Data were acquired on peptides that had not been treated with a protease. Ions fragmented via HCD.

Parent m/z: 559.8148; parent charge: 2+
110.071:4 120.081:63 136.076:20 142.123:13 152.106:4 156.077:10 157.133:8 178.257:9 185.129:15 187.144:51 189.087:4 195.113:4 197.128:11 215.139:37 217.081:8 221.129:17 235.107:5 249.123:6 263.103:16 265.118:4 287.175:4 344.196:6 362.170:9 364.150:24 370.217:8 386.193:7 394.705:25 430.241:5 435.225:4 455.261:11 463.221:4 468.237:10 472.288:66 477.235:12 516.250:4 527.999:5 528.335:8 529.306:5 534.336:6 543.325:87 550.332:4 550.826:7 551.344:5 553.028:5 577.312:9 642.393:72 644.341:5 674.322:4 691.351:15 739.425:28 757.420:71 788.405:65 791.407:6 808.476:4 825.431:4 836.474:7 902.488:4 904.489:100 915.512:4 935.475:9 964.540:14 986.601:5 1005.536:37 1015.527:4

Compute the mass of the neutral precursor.
The m/z less the proton mass (1.00728), all multiplied by 2, is 1117.615 Da.

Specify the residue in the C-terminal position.
Leucine or isoleucine, L/I.

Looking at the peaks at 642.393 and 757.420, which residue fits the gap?
The two peaks differ by 115.027; this matches aspartate (D), residue mass 115.027.

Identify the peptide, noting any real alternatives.
ITFDVAPSRL
Estimated probability: 99%

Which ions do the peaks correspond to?
120.081  imm(F)
187.144  a2
197.128  b2-H2O
215.139  b2
221.129  int. TF-CO
235.107  int. FD-CO
249.123  int. TF
263.103  int. FD
344.196  b3-H2O
362.170  int. FDV
364.150  int. TFD
455.261  y4-NH3
463.221  int. TFDV
472.288  y4
477.235  b4
543.325  y5
642.393  y6
757.420  y7
904.489  y8
1005.536  y9
Likely interfering peptide: LAFPNGPFTR (2+, m/z 560.30): b2 185.129, y5 577.312, y6 691.351, y7 788.405, y8 935.475